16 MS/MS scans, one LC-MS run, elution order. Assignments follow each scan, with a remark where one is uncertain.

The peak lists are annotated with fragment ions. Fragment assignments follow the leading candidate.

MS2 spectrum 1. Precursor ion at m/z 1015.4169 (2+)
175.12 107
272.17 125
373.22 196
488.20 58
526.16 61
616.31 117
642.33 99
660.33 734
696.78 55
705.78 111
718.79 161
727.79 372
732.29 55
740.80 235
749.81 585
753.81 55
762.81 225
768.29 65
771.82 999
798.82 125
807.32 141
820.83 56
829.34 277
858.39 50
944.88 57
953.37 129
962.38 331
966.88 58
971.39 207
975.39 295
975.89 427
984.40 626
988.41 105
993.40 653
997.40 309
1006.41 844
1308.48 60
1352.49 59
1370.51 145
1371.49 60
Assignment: no confident match

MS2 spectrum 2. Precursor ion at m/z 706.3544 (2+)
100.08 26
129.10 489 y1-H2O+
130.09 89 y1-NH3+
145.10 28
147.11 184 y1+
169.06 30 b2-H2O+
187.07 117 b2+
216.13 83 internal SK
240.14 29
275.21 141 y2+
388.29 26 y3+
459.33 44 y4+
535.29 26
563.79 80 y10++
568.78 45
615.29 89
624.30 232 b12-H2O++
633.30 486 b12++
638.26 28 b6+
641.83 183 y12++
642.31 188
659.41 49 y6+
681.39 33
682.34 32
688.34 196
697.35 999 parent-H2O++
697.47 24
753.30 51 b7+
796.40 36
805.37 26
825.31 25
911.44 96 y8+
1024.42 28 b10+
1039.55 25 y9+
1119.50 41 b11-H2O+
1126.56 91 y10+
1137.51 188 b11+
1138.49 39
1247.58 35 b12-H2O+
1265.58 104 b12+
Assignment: EGVSKDDAEALKK + a sodium ion in place of a proton (+21.982 Da) (site open) [probable, 90%]
Source protein: Large ribosomal subunit protein bL12 (rplL, P0A7K4); Location: 97-109; Taxon: Escherichia coli

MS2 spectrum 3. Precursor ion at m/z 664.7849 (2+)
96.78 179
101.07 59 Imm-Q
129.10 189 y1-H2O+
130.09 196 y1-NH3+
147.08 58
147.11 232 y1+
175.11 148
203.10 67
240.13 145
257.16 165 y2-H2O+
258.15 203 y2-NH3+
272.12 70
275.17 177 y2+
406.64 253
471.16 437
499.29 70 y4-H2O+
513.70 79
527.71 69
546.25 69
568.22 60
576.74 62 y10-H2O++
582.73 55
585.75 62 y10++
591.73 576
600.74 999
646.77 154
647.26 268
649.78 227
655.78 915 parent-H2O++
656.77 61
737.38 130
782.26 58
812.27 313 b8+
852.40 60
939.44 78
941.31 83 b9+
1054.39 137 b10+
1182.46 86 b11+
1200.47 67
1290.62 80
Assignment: ASSGLNEDEIQK + a calcium ion in place of two protons (+37.947 Da) (site open) [uncertain, 40%]

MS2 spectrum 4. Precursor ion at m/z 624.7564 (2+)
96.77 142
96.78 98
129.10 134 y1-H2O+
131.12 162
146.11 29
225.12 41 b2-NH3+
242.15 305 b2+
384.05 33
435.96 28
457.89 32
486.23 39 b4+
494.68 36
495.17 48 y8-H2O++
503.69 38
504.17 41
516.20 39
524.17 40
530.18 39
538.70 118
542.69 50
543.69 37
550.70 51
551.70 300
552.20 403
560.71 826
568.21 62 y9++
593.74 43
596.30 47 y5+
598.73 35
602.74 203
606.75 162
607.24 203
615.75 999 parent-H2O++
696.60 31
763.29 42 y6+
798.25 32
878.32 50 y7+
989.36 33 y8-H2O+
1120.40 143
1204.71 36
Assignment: LQEDESFTNK plus a calcium ion in place of two protons (+37.947 Da), site not determined [probable, 90%]
Source protein: Cysteine synthase A (cysK, P0ABK6); Location: 284-293; Taxon: Escherichia coli

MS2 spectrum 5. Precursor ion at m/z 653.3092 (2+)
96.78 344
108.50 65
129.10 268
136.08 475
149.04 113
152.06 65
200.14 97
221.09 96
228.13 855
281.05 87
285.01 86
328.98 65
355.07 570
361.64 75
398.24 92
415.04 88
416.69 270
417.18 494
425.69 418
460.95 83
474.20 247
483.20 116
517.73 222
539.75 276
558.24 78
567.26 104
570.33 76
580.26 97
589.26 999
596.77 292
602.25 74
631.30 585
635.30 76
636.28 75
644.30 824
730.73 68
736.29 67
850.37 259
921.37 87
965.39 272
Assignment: unknown

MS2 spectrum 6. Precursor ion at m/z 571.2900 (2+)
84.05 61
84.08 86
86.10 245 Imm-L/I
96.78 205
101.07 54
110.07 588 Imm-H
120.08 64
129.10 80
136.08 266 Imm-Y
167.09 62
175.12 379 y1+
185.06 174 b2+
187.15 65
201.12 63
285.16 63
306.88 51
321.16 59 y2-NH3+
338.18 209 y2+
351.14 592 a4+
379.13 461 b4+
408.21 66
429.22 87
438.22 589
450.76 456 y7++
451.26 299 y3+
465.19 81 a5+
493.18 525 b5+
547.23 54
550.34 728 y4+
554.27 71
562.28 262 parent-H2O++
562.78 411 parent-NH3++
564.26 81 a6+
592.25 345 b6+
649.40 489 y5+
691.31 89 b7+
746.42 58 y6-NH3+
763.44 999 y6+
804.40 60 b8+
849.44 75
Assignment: SN(-17.03)GHNVVIYR [favoured, 75%]

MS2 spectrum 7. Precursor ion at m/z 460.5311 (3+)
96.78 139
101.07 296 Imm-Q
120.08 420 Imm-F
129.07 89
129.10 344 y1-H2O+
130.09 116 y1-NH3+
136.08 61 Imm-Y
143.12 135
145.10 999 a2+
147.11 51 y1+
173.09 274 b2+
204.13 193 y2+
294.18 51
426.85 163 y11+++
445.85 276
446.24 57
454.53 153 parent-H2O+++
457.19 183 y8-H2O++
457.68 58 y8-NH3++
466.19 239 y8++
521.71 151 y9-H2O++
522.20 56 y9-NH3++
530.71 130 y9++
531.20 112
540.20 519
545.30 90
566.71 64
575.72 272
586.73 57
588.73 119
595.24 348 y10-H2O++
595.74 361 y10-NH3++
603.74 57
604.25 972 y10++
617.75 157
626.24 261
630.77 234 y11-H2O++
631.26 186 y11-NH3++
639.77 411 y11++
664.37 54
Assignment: TAFETAPQYEGK plus a calcium ion in place of two protons (+37.947 Da), site not determined [probable, 90%]
Source protein: Ketol-acid reductoisomerase (NADP(+)) (ilvC, P58256); Location: 337-348; Taxon: Escherichia coli

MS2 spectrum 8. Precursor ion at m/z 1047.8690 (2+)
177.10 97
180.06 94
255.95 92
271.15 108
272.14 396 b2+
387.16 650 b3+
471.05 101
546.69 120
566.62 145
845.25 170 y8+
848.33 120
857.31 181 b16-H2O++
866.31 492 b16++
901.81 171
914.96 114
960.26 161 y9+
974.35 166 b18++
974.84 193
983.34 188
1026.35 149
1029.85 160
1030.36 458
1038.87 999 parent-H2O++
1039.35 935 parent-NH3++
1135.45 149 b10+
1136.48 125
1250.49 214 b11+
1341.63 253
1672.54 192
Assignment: RDDFANETADDAEAGDSEE with a calcium ion in place of two protons (+37.947 Da) (unlocalised) [uncertain, 40%]

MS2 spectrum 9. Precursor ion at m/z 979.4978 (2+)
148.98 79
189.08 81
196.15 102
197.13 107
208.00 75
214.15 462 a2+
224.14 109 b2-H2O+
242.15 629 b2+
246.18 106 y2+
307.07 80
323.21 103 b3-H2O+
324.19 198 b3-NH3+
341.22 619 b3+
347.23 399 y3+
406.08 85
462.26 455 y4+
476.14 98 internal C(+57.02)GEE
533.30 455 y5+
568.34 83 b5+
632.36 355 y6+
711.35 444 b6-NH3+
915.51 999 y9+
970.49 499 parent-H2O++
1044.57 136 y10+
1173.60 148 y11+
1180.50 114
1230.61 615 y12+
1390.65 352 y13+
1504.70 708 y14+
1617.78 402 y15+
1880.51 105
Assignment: QIVLNC(+57.02)GEEPSVVAN(+0.98)TVK [secure, 99%]
Chemical formula: C83H140N22O30S; Source protein: Chaperonin GroEL (groEL, P0A6F7); Location: 453-470; Taxon: Escherichia coli; Order not fixed by the main ion series: Q1-I2, P10-V12, V17-K18

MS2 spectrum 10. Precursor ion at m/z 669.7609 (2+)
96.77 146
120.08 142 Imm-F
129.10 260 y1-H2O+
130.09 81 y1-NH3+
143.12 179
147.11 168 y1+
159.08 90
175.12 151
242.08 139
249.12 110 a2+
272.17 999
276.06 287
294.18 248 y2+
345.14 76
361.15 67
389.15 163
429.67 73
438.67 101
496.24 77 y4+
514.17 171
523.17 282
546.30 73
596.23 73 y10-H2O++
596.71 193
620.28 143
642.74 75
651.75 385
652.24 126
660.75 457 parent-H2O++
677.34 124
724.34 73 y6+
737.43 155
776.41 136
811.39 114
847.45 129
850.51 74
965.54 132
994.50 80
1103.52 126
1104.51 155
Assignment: EFADNLDSDFK, carrying a calcium ion in place of two protons (+37.947 Da) at an undetermined site [uncertain, 40%]

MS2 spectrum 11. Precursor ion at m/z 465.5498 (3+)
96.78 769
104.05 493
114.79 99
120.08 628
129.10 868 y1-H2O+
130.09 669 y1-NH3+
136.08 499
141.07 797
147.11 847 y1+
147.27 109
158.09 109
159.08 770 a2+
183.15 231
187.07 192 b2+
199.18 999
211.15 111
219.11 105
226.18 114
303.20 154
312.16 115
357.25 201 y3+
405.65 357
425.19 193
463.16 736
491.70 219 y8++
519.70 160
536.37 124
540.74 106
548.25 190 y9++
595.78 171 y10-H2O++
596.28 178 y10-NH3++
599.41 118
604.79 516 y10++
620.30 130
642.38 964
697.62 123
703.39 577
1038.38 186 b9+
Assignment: GEIIDEDDLPIK, carrying a calcium ion in place of two protons (+37.947 Da) at an undetermined site [uncertain, 40%]

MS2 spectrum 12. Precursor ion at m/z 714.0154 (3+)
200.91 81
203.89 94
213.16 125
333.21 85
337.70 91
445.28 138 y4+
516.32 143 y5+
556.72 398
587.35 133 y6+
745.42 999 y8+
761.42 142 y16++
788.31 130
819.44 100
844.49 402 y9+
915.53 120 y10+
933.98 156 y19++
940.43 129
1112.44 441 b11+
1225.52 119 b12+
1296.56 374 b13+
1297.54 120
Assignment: SGETEDATIADLAVGTAAGQIK plus a sodium ion in place of a proton (+21.982 Da), site not determined [uncertain, 40%]

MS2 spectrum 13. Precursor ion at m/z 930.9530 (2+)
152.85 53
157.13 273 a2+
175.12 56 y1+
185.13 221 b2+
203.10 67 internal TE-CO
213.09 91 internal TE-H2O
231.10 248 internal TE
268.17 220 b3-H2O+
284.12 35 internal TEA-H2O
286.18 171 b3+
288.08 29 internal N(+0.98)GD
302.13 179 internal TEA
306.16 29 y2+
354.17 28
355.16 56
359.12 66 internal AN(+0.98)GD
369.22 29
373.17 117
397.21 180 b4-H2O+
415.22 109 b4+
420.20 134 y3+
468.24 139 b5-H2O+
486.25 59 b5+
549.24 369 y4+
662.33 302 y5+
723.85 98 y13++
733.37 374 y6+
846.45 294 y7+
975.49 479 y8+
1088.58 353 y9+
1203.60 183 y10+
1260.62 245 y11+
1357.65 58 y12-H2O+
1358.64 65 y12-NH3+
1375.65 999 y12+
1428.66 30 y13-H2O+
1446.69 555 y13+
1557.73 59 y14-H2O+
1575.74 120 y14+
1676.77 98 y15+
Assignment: ALTEAN(+0.98)GDIELAIENMR [secure, 99%]
Chemical formula: C77H129N21O30S; Source protein: Elongation factor Ts (tsf, P0A6P3); Location: 26-42; Taxon: Escherichia coli; Order not fixed by the main ion series: A1-L2

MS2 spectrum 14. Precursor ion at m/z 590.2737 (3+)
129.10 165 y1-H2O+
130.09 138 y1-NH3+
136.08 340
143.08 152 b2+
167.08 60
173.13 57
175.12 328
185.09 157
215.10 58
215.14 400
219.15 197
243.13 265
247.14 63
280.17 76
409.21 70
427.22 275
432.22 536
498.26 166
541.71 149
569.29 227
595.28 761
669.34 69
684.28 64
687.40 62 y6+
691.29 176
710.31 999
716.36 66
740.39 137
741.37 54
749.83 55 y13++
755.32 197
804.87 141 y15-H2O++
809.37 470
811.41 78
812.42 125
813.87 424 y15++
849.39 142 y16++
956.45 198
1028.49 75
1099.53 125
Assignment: AAGAELVGMEDLADQIK, carrying a calcium ion in place of two protons (+37.947 Da) at an undetermined site [uncertain, 40%]

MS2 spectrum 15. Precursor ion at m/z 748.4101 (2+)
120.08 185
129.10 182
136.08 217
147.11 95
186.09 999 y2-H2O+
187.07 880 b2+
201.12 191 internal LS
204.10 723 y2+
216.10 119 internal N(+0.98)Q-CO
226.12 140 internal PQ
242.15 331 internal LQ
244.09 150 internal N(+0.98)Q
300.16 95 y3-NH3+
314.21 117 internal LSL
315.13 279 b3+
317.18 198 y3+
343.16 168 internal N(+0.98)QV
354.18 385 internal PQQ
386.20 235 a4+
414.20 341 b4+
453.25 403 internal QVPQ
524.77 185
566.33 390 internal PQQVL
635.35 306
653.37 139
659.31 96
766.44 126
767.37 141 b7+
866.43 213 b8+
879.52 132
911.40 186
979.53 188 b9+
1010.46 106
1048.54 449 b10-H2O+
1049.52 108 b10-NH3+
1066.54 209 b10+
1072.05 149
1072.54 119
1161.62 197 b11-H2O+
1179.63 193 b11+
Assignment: AN(+0.98)QVPQQVLSLLQG [favoured, 80%]; else ANQ(+0.98)VPQQVLSLLQG [outside chance, 15%]
Same sequence; the site is what is uncertain.
Source protein: Flagellin (fliC, P04949); Location: 485-498; Taxon: Escherichia coli

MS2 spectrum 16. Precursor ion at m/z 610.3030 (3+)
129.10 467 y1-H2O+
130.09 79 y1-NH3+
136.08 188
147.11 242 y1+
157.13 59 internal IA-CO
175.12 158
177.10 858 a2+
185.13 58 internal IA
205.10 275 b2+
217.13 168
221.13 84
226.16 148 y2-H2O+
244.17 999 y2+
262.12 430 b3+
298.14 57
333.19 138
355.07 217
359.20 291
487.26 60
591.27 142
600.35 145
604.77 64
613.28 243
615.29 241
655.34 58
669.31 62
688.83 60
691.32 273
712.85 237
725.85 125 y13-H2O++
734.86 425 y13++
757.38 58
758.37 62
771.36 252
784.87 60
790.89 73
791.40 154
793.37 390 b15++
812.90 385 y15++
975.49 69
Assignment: GFGVPTLIAVHPENDPK plus a calcium ion in place of two protons (+37.947 Da), site not determined [uncertain, 40%]

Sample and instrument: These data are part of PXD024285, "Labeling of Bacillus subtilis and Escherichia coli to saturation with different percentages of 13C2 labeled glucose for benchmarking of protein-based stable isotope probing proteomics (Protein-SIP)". The study covers Escherichia coli and Bacillus subtilis subsp. subtilis 6051-HGW. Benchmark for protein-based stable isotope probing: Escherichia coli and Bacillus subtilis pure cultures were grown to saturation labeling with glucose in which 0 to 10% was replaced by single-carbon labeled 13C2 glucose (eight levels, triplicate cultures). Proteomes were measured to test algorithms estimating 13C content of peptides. Cell pellets lysed in SDS/DTT buffer at 95 °C, FASP tryptic digestion; 400-800 ng peptides on C18 precolumn and 50 cm PepMap C18 column, 140 min gradient, Q Exactive Plus, MS1 resolution 70,000, data-dependent MS/MS. Conditions of this sample: strain: K12; material: cells; medium: M9 minimal medium with glucose; treatment: glucose-2-13C labeling; dose: 0% 13C2 glucose (natural abundance). Digestion enzyme: trypsin. The instrument was Q Exactive Plus, and the fragmentation method was HCD.